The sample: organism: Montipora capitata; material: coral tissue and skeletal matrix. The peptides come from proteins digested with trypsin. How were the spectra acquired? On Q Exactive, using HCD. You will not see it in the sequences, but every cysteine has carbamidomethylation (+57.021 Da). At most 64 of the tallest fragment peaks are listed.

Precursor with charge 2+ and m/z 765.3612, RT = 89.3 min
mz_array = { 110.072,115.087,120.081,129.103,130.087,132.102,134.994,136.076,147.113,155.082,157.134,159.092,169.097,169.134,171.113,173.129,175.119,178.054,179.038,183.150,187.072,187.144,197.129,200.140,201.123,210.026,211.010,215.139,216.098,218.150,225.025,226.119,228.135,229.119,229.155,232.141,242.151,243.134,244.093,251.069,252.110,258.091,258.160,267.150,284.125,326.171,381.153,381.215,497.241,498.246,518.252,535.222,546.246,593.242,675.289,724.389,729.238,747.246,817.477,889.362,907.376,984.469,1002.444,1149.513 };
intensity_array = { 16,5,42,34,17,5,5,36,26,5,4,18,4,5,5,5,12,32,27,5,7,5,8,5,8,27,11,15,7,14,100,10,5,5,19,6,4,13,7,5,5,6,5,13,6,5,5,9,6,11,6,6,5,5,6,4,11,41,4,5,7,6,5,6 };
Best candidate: FFNHEMTLEYAK
Match probability: 99%
Mods: none
Error: +3.8 ppm
Matched intensity: 35%
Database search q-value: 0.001
Peptide ends: one end was not made by the enzyme
Residues the ladder does not order: F1-H4, L8-E9
What each peak is:
y1: 147.113
y2: 218.150
y3: 381.215
y6: 724.389
y8: 984.469
b4: 546.246
b5: 675.289
b7: 907.376
b9: 1149.513
y1-H2O: 129.103
y1-NH3: 130.087
y2-H2O: 200.140
y2-NH3: 201.123
b7-H2O: 889.362
b8-H2O: 1002.444
a2: 267.150
a4: 518.252
NHE internal: 381.153
immonium H: 110.072
immonium F: 120.081
immonium Y: 136.076